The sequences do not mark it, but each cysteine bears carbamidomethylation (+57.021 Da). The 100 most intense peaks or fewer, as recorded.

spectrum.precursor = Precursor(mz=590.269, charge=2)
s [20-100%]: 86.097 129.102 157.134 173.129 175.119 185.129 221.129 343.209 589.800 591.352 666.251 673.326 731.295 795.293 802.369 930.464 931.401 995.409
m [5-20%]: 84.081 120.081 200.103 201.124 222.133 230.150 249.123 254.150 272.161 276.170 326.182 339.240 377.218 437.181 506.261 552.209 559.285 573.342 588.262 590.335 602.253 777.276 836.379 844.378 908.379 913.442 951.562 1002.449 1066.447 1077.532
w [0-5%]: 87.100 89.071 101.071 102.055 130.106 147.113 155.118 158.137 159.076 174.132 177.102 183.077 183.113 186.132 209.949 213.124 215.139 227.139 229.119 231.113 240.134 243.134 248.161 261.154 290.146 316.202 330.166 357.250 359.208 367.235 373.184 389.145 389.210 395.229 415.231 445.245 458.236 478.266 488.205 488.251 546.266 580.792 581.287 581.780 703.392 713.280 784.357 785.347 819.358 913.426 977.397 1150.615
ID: LASLENDM[Oxidation]DR (99%)
Modifications: oxidation on M8
Formula: C46H78N14O20S
Calculated monoisotopic mass: 1178.5238 Da
Protein: Uncharacterized protein (NCAV_0134, A0A2K5ANW8)
Taxon: Candidatus Nitrosocaldus
Explained peaks:
- 86.097: imm(L/I)
- 795.293: y(6)
- 157.134: a(2)
- 995.409: y(8)
- 185.129: b(2)
- 931.401: y(8)-CH4SO
- 666.251: y(5)
- 175.119: y(1)
- 731.295: y(6)-CH4SO
- 272.161: b(3)
- 254.150: b(3)-H2O
- 908.379: y(7)
- 1066.447: y(9)
- 602.253: y(5)-CH4SO
- 1002.449: y(9)-CH4SO
- 844.378: y(7)-CH4SO
- 777.276: y(6)-H2O
- 437.181: y(3)
- 552.209: y(4)
- 488.205: y(4)-CH4SO
- 158.137: a(2) 13C
- 977.397: y(8)-H2O
- 373.184: y(3)-CH4SO
- 87.100: imm(L/I) 13C
- 186.132: b(2) 13C
- 389.145: y(6)-H2O^2
- 367.235: b(4)-H2O
- 102.055: imm(E)
- 330.166: internal SLE
- 290.146: y(2)

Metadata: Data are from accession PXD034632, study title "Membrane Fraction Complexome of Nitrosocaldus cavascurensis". Taxonomy: Candidatus Nitrosocaldus cavascurensis. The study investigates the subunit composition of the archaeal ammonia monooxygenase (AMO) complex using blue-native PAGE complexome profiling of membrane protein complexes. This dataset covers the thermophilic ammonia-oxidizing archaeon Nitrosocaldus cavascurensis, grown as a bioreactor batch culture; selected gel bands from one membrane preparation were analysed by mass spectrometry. Experimental condition: material: cell membrane fraction; medium: freshwater medium with 1 mM ammonium chloride and 1 mM pyruvate; setting: bioreactor batch culture at 68 °C, pH 7.0; extract: n-dodecyl-beta-D-maltoside solubilized membrane proteins, blue-native PAGE gel bands. Digestion protease: trypsin. Mass spectrometer used: Q Exactive HF. Peaks come from MaxQuant's processed lists, in which most multiply charged fragments are given as 1+.